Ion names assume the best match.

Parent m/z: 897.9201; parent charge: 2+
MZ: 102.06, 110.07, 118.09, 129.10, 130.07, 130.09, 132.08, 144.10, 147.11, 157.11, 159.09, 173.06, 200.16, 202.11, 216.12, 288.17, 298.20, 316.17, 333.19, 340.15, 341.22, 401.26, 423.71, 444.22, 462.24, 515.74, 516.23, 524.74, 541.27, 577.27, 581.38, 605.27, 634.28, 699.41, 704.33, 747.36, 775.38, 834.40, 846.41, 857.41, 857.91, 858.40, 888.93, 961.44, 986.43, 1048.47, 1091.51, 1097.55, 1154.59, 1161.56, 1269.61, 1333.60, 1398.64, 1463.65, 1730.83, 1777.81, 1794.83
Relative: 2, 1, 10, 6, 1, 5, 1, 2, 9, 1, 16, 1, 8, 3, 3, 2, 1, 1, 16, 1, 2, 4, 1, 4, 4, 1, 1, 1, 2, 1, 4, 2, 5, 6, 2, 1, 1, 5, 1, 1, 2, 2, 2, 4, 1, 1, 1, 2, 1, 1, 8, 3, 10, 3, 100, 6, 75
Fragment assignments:
147.11,y1
333.19,y2
462.24,y3
577.27,y4
634.28,y5
747.36,y6
834.40,y7
1091.51,y10
605.27,b5
704.33,b6
775.38,b7
846.41,b8
423.71,b8++
961.44,b9
1048.47,b10
524.74,b10++
1161.56,b11
1333.60,b13
129.10,y1-H2O
130.09,y1-NH3
316.17,y2-NH3
444.22,y3-H2O
541.27,b5-CH4SO
515.74,b10-H2O++
516.23,b10-NH3++
1097.55,b11-CH4SO
1269.61,b13-CH4SO
1398.64,b14-CH4SO
888.93,precursor-H2O++
1794.83,precursor
102.06,imm E
159.09,imm W
Putative peptide: RM[Oxidation]ATEVAADSLGDEWK [secure, 99%]
Formula: C75H119N21O28S; Theoretical neutral mass: 1793.8254 Da; Precursor mass error: +0.1 ppm; Bonds covered: 11 of 15; From protein: 40S ribosomal protein S6 (rps6, Q6DHL6); Residues: 31-46; Measured neutral mass: 1793.826 Da

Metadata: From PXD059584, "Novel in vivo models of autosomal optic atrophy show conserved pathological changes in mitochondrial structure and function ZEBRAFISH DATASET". The sample under study is from Danio rerio. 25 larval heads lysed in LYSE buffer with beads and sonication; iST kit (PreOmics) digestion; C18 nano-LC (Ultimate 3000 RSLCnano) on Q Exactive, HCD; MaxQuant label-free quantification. Digestion was done with trypsin. Instrument used: Q Exactive. Note that fragments of known charge are reported as if singly charged.